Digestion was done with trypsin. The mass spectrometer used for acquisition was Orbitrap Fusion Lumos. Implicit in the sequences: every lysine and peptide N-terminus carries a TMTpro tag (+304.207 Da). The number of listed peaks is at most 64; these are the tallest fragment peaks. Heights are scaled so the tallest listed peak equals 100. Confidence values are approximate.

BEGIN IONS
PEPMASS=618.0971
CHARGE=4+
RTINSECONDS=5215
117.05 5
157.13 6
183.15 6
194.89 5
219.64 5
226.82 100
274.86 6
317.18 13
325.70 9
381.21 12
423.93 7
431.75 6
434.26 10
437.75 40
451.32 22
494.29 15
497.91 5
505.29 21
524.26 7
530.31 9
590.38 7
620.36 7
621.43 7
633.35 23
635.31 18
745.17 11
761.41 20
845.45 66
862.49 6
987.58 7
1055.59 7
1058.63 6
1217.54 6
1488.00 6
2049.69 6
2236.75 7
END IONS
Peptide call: EAQQLLALENPLPLPAYER - high, 99%
Modified residues: only the fixed ones | Chemical formula: C106[13C]7H182N26[15N]2O33 | Theoretical neutral mass: 2468.3600 Da | Precursor mass error: -0.3 ppm | Bonds covered: 8 of 18
Identified fragments: 635.31 = y5, 845.45 = y7 +PL, 1055.59 = y9 +PL, 434.26 = b1 +E, 505.29 = b2 +A, 633.35 = b3 +Q, 761.41 = b4 +Q, 987.58 = b6 +LL